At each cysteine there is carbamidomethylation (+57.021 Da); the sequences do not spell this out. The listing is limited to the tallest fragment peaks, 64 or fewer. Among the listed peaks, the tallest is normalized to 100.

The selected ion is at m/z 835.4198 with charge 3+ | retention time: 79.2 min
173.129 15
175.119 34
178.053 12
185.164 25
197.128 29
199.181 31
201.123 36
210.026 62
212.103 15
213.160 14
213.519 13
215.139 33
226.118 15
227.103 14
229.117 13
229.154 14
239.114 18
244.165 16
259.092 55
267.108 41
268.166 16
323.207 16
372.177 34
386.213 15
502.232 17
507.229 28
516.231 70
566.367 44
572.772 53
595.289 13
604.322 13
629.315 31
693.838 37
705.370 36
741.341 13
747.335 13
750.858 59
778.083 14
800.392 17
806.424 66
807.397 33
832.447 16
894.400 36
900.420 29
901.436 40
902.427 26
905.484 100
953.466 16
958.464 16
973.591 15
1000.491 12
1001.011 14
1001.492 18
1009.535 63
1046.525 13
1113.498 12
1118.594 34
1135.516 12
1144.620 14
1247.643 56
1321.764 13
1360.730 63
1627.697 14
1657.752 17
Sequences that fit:
1. HETLNPDSHLIENVVTTFAPNR, probability 99%
Modifications: none | Elemental formula: C109H170N32O36 | Precursor error: -3.2 ppm | Matched intensity: 53% | Bonds covered: 14 of 21 | Protein: Laminin subunit beta-1 (LAMB1, P07942)
Fragment matches: internal-VT-CO = 173.129 | y1 = 175.119 | internal-TL-H2O = 197.128 | internal-VT = 201.123 | internal-NP = 212.103 | internal-TL = 215.139 | a2 = 239.114 | b2 = 267.108 | y3 = 386.213 | b9-H2O²⁺ = 507.229 | b9²⁺ = 516.231 | b10²⁺ = 572.772 | b5 = 595.289 | y5 = 604.322 | b11²⁺ = 629.315 | b12²⁺ = 693.838 | y6 = 705.370 | b13²⁺ = 750.858 | b14²⁺ = 800.392 | y7 = 806.424 | b8 = 894.400 | y8 = 905.484 | y10 = 1118.594 | y11 = 1247.643 | y12 = 1360.730

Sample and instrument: The biological material was derived from Homo sapiens. Fragmentation used: HCD.